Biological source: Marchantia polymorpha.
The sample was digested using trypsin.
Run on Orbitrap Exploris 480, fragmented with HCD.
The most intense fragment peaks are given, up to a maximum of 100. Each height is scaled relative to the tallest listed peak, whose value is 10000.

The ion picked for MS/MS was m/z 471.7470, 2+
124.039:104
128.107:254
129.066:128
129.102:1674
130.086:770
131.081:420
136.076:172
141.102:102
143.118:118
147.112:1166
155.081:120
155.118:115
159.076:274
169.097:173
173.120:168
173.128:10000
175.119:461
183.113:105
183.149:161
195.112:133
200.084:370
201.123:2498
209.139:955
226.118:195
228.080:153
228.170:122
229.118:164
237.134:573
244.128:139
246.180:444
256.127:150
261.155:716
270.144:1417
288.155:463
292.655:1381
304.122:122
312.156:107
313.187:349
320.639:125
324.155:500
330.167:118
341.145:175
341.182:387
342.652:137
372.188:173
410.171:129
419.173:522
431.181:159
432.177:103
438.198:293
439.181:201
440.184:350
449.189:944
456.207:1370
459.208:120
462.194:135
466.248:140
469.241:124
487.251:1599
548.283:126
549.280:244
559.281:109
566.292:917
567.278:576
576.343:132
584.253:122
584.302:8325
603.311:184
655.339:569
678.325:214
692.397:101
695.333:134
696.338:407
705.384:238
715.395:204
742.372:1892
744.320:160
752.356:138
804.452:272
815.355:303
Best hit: SLSAPPENK
Conf.: near certain
Formula: C40H67N11O15
Precursor error: -2.5 ppm
Intensity explained: 74%
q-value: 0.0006
Observed mass: 941.479 Da
Peptide ends: one end was not made by the enzyme
Annotation: {"y1-18": 129.10, "y1-17": 130.09, "int. SA-28": 131.08, "int. AP-28": 141.10, "y1": 147.11, "int. SA": 159.08, "int. AP": 169.10, "a2": 173.13, "b2-18": 183.11, "int. PP": 195.11, "b2": 201.12, "y4(2+)": 244.13, "int. SAP": 256.13, "y2": 261.16, "b3-18": 270.14, "b3": 288.16, "y5(2+)": 292.66, "int. PPE": 324.16, "int. PEN": 341.15, "b4-18": 341.18, "y3-18": 372.19, "int. PPEN": 438.20, "y4-18": 469.24, "y4": 487.25, "y5-18": 566.29, "y5-17": 567.28, "y5": 584.30, "y6": 655.34, "y7": 742.37}